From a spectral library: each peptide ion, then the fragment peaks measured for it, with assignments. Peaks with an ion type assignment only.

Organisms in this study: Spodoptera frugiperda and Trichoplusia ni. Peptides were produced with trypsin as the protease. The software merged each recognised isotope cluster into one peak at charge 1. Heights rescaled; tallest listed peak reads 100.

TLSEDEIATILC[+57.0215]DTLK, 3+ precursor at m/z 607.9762
129.102;2% = y1-H2O
187.144;67% = a2
189.088;3% = internal SE-CO
215.139;16% = b2
217.083;4% = internal SE
245.078;7% = internal ED
332.108;13% = internal SED
361.244;10% = y3
377.115;4% = internal C[+57.0215]DT
461.153;10% = internal SEDE
476.276;8% = y4
490.196;3% = internal LC[+57.0215]DT
546.242;7% = b5
636.303;60% = y5
657.277;16% = b6-H2O
675.284;14% = b6
749.388;100% = y6
770.356;7% = b7-H2O
788.376;4% = b7
841.396;2% = b8-H2O
862.474;29% = y7
942.430;3% = b9-H2O
945.522;2% = y8-H2O
963.516;36% = y8
1016.542;27% = y9-H2O
1034.555;24% = y9
1129.635;3% = y10-H2O
ID confidence: confident, 99%

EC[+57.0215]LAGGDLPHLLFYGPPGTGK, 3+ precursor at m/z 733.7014
129.066;26% = internal AG
204.135;11% = y2
235.119;19% = internal PH
272.070;52% = b2-H2O
290.081;50% = b2
301.115;10% = internal AGGD
385.155;37% = b3-H2O
403.166;11% = b3
459.256;20% = y5
556.311;51% = y6
613.331;48% = y7
776.393;34% = y8
923.466;51% = y9
1036.548;58% = y10
1149.632;33% = y11
1286.690;33% = y12
1383.744;100% = y13
1496.828;12% = y14
1725.898;79% = y17
1796.941;79% = y18
1910.009;37% = y19
ID confidence: confident, 99%

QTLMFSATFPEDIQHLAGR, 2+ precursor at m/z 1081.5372
120.081;5% = immonium F
215.138;7% = internal TL
230.114;12% = b2
343.200;9% = b3
794.459;13% = y7
909.506;9% = y8
921.430;7% = b16-H2O^2+
1135.577;100% = y10
1282.649;29% = y11
1383.702;41% = y12
1454.757;34% = y13
1541.765;47% = y14
ID confidence: confident, 99%

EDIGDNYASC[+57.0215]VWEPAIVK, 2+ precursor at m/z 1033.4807
147.113;4% = y1
169.097;9% = internal PA
245.078;16% = b2
246.181;8% = y2
282.181;24% = internal PAI
286.141;4% = internal DIG
316.130;5% = internal WE
359.268;7% = y3
527.355;100% = y5
656.399;9% = y6
789.312;9% = b7-H2O
842.472;27% = y7
860.342;6% = b8-H2O
1188.606;39% = y10
1259.640;8% = y11
ID confidence: confident, 99%